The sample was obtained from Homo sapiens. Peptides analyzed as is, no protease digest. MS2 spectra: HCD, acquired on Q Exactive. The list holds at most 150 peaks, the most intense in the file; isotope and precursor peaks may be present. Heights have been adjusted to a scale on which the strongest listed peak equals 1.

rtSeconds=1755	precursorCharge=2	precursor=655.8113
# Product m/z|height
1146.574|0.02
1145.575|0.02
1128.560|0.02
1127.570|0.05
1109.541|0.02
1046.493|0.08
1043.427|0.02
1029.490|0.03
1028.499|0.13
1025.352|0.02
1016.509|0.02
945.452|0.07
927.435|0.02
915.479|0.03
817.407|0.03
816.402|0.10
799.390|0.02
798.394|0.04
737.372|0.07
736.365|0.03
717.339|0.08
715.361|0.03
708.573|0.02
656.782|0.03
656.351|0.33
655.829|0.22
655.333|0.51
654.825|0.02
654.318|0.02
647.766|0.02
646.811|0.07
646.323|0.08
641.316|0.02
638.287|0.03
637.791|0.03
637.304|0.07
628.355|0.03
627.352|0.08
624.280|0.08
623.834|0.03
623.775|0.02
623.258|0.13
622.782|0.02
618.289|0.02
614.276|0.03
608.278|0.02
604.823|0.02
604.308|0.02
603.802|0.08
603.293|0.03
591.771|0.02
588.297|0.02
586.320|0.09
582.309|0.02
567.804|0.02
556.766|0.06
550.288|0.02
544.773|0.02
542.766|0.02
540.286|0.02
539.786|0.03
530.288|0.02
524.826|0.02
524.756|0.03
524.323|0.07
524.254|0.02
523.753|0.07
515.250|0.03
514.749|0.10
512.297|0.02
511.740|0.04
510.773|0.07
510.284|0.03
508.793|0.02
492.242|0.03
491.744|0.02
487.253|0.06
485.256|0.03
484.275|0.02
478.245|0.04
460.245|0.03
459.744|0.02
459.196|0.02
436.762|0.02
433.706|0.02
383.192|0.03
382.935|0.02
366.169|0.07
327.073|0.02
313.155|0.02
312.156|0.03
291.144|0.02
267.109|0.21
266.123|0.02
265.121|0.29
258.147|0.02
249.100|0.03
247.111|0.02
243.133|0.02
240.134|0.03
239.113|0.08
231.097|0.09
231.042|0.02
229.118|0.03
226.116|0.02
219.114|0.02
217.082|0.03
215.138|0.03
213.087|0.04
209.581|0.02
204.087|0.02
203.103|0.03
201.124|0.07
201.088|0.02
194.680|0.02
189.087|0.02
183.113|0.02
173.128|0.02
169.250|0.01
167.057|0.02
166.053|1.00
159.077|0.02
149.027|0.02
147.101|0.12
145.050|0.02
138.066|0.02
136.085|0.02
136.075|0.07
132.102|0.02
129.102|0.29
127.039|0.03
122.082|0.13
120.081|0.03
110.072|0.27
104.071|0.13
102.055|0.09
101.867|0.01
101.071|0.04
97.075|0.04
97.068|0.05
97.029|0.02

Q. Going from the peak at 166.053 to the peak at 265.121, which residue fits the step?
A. That is a gap of 99.068, so it matches valine (V) (residue mass 99.068).

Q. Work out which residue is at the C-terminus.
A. The residue is methionine (M).

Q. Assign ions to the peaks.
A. 166.053: y1 | 265.121: y2 | 366.169: y3 | 231.097: b2 | 487.253: b4 | 588.297: b5 | 717.339: b6 | 816.402: b7 | 945.452: b8 | 1046.493: b9 | 523.753: b9++ | 1145.575: b10 | 201.124: y2-CH4SO | 247.111: y2-H2O | 213.087: b2-H2O | 798.394: b7-H2O | 927.435: b8-H2O | 1028.499: b9-H2O | 514.749: b9-H2O++ | 203.103: a2 | 646.811: precursor-H2O++ | 101.071: imm Q | 102.055: imm E | 167.057: y1 13C | 266.123: y2 13C | 515.250: b9-H2O++ 13C | 524.254: b9++ 13C | 524.756: b9++ 13C2 | 799.390: b7-H2O 13C | 817.407: b7 13C | 1146.574: b10 13C

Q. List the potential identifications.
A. TEKQTEVETVM(ox) - almost certain, 99%

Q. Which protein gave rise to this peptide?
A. Bystin (BYSL, Q13895), residues 156 to 166.